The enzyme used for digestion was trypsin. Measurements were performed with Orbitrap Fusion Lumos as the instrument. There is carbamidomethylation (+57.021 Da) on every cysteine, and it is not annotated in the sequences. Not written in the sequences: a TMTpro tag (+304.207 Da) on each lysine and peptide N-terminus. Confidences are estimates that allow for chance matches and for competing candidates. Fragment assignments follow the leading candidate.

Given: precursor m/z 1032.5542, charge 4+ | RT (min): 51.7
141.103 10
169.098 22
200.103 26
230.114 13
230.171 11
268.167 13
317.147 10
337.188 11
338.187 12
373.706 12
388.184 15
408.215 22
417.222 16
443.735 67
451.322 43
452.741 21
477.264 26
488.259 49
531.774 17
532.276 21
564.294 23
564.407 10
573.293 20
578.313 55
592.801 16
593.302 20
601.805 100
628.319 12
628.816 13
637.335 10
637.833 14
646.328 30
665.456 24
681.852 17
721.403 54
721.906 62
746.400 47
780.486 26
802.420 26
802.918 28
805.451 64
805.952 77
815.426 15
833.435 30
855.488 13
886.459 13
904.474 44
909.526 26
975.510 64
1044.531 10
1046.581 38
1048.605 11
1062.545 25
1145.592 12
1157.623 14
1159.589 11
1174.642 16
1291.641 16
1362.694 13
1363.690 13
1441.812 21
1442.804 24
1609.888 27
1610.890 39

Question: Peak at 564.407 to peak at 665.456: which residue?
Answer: A residue mass of 101.048, that of threonine (T), matches the observed gap of 101.049.

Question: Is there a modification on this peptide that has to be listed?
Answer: No, nothing to report.

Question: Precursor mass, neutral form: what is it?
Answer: 4126.188 Da, the result of (m/z minus 1.00728) times 4.

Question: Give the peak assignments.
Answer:
* 805.952 = y12++ isotope
* 805.451 = y12++
* 975.510 = b8+
* 721.906 = y10++ isotope
* 578.313 = b3+
* 721.403 = y10++
* 746.400 = b5+
* 904.474 = b7+
* 451.322 = y1+
* 1610.890 = y12+ isotope
* 1046.581 = y6+
* 833.435 = b6+
* 1609.888 = y12+
* 477.264 = b2+
* 200.103 = internal AQ
* 909.526 = y5+
* 780.486 = y4+
* 1062.545 = b9+
* 665.456 = y3+
* 1442.804 = y10+ isotope
* 169.098 = internal PA
* 1441.812 = y10+
* 1291.641 = b12+
* 1174.642 = y7+
* 815.426 = b6-H2O+
* 1157.623 = y7-NH3+
* 1363.690 = b13+ isotope
* 886.459 = b7-H2O+
* 1362.694 = b13+
* 230.114 = internal ASA
* 268.167 = internal VPA
* 1145.592 = b10-H2O+
* 337.188 = internal PAPA
* 564.407 = y2+
* 141.103 = internal PA-CO
* 317.147 = internal SAAS
* 1044.531 = b9-H2O+

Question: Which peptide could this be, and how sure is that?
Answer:
1. GDTPASAASTGAAQIISAAGDTLSVPAPAVQHEDTIK: 0.99

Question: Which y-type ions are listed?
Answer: y1, y2, y3, y4, y5, y6, y7, y10 and y12.

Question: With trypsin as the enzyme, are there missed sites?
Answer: No missed sites.

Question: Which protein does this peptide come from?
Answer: MICOS complex subunit Mic60 (Immt, Q8CAQ8), residues 133 to 169.